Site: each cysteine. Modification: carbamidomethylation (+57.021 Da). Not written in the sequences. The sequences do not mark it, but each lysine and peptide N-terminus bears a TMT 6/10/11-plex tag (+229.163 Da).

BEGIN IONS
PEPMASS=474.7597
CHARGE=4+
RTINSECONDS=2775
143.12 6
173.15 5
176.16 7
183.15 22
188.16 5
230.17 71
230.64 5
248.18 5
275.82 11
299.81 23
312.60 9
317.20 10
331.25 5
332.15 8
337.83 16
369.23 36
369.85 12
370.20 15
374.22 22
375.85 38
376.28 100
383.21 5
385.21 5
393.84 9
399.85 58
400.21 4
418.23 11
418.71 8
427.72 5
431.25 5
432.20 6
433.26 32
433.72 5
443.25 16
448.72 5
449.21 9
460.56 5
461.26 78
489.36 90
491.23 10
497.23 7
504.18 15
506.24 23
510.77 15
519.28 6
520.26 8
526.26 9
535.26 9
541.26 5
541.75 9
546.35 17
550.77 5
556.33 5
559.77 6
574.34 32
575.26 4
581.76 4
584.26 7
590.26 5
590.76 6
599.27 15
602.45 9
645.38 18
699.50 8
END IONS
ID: SGSLAVDNADPILK with a calcium ion in place of two protons (+37.947 Da); the site is not settled
ID confidence: good, 90%
From protein: Glycogen debranching enzyme (Agl, F8VPN4)
Position in protein: 876-889
Organism: Mus musculus
Measured neutral mass: 1895.010 Da
Interpreted peaks:
* 230.17 = tag ion
* 317.20 = b1
* 374.22 = b2
* 376.28 = y1
* 433.26 = a3
* 443.25 = b3-H2O
* 461.26 = b3
* 489.36 = y2
* 546.35 = a4
* 556.33 = b4-H2O
* 574.34 = b4
* 602.45 = y3
* 645.38 = b5
* 699.50 = y4

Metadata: Sample species: Mus musculus. Conditions of this sample: strain: C57BL/6 background; material: tibialis anterior muscle; health: mixed: healthy and Duchenne muscular dystrophy models; time: 80 weeks of age; multiplexed genotypes: wild type, mdx, mdx52 (3 mice each); fraction: IEF fraction 30. Proteolysis: trypsin. Instrument used: Q Exactive. Fragmentation used: HCD.